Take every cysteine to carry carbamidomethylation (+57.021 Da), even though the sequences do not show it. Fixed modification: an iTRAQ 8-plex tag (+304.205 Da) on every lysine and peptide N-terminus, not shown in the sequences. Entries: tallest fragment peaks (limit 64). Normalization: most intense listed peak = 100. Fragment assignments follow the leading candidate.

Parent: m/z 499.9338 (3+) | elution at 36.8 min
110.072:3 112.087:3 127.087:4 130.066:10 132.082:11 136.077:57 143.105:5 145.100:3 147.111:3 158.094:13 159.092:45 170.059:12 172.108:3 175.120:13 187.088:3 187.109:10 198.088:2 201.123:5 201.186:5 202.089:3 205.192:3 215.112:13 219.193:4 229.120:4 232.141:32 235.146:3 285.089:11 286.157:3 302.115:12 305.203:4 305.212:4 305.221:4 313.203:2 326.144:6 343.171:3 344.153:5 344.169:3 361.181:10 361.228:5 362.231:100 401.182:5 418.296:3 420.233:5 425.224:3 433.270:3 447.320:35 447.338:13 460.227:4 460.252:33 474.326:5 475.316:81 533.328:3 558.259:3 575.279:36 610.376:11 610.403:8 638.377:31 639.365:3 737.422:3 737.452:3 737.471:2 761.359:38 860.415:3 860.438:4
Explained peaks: 175.120 is y1+ +R | 232.141 is y2+ +G | 361.181 is y3+ +E | 460.252 is y4+ +V | 575.279 is y5+ +D | 761.359 is y6+ +W | 860.415 is y7+ +V | 362.231 is b1+ +G | 475.316 is b2+ +I | 638.377 is b3+ +Y | 737.452 is b4+ +V | 158.094 is y1-NH3+ | 215.112 is y2-NH3+ | 343.171 is y3-H2O+ | 344.153 is y3-NH3+ | 558.259 is y5-NH3+ | 447.320 is a2+ | 610.376 is a3+ | 201.123 is int VE-CO | 229.120 is int VE | 286.157 is int VW | 302.115 is int WD | 401.182 is int VWD | 112.087 is Imm-R-NH3 | 136.077 is Imm-Y | 159.092 is Imm-W | 305.212 is intact tag
Shortlist: {"GIYVWDVEGR": 0.99}
Modified residues: only the fixed ones
Cleavages seen: 9 of 9
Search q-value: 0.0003
Protein's organism: Felis catus
Residues whose order the peaks leave open: none

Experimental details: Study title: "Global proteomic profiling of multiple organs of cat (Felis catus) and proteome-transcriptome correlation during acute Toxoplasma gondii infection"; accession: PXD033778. Sample: Felis catus. Digestion protease: trypsin. Instrument | TripleTOF 5600.